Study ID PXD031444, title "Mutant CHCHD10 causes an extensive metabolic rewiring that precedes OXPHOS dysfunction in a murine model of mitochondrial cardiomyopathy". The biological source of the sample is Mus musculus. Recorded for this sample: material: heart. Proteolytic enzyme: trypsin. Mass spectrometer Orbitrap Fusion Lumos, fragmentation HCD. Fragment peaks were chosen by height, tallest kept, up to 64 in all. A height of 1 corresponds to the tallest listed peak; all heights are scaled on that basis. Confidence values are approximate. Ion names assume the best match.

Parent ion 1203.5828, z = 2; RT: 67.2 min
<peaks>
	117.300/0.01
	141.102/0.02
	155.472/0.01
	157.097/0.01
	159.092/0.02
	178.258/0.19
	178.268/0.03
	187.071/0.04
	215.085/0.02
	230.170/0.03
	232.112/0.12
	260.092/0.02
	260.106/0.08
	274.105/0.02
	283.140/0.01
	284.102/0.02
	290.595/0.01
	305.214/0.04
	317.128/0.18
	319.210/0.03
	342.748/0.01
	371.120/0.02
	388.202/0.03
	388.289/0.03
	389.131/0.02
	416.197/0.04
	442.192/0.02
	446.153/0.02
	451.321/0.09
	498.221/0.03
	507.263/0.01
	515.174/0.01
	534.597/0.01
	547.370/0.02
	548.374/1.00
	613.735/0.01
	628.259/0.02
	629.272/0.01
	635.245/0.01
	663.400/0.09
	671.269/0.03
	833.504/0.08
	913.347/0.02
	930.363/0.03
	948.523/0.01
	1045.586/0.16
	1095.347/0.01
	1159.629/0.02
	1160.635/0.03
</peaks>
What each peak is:
- y1+, 451.321
- y2+, 548.374
- y3+, 663.400
- y5+, 833.504
- y7+, 1045.586
- y8+, 1159.629
- b2+, 260.106
- b3+, 317.128
- b4+, 416.197
- b10-H2O+, 930.363
- a2+, 232.112
- a4+, 388.202
- VG internal, 157.097
- GE internal, 187.071
- GES internal, 274.105
- GESD internal, 389.131
- PDGID internal, 498.221
- immonium W, 159.092
- whole tag, 305.214
First choice: C[Carbamidomethyl]VGVGESDGSIWNPDGIDPK[TMTpro]
Probability correct: 99%
Chemical formula: C97[13C]7H161N25[15N]2O36S | Calculated mass: 2405.1494 Da | Error: +0.7 ppm | Bonds covered: 9 of 19 | Source protein: Glutamate dehydrogenase 1, mitochondrial (Glud1, P26443) | Species: Mus musculus | Precursor neutral mass: 2405.151 Da